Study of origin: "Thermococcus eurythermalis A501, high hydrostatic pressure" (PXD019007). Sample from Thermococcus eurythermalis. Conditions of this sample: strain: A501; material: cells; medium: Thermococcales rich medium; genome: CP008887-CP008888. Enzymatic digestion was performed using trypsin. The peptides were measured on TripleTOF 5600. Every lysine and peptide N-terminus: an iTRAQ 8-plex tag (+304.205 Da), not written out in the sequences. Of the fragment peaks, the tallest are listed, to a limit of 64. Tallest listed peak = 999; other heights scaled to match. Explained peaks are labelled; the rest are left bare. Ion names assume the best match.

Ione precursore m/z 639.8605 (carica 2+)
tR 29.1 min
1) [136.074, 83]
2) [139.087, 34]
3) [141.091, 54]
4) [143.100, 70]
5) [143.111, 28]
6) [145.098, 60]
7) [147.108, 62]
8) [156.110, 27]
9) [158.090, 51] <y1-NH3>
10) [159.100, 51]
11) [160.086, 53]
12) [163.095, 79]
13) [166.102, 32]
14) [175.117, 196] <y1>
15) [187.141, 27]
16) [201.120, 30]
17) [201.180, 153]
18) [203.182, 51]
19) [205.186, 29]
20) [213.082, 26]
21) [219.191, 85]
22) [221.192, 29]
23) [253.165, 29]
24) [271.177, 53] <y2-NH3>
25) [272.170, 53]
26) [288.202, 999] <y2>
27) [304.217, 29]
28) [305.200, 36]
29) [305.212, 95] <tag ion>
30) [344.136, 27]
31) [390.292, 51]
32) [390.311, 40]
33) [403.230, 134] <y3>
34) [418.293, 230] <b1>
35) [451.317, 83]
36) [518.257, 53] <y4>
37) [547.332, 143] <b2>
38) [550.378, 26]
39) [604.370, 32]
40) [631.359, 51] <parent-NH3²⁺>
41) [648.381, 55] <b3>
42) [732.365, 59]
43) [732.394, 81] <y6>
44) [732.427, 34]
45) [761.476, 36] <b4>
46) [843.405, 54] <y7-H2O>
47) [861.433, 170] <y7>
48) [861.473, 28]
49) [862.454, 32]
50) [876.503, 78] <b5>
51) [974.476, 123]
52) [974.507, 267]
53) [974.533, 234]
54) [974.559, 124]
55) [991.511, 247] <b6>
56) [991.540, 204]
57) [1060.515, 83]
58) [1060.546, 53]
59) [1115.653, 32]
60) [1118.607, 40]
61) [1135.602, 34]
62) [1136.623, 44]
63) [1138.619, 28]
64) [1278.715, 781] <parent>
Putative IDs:
- IETLDDLR | 99%
Modified residues: only the fixed ones; Monoisotopic mass: 1277.7134 Da; Error: -5.4 ppm; Intensity explained: 55%; Bond coverage: 7 of 7; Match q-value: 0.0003; Source protein: Hydrogenase (TEU_06140, A0A097QU09); Location: 605-612; Species: Thermococcus eurythermalis; Observed mass: 1277.706 Da; Residues whose order the peaks leave open: none